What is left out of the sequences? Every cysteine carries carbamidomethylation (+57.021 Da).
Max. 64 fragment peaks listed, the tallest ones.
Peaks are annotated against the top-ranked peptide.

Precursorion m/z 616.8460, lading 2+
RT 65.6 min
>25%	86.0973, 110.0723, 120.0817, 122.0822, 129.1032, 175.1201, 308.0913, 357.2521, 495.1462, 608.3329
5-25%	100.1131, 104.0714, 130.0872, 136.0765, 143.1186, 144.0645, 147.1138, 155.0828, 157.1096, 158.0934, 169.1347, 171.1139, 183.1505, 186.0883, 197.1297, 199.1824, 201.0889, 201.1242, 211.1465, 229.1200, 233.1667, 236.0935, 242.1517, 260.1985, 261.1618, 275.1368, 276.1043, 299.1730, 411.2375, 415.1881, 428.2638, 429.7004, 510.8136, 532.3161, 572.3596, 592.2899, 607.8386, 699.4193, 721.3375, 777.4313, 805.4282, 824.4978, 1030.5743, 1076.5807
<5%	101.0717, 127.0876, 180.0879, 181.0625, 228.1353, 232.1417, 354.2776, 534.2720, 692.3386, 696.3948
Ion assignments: {"y1": 175.1201, "y4": 428.2638, "y7": 699.4193, "y10": 1076.5807, "b4": 534.2720, "b6": 692.3386, "b7": 805.4282, "y1-H2O": 157.1096, "y1-NH3": 158.0934, "y4-NH3": 411.2375, "a7": 777.4313, "precursor-H2O^2": 607.8386, "precursor-NH3^2": 608.3329, "L/I immonium": 86.0973, "F immonium": 120.0817}
Top candidate: RFTESAIPGVR
Estimated confidence: near certain, 99%
Mods: none
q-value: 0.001
From protein: Phospholipase A2 (A0A4D5RLQ1)
Organism: Ixodes scapularis
Order not shown by the fragments: F2-E4, S5-A6, P8-V10

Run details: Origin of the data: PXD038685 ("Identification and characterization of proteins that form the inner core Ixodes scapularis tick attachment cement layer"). The study covers Ixodes scapularis and Oryctolagus cuniculus. Experimental condition: extract: urea protein extract, trypsin digest. The digesting enzyme was trypsin. Tandem mass spectra were obtained on Q Exactive HF.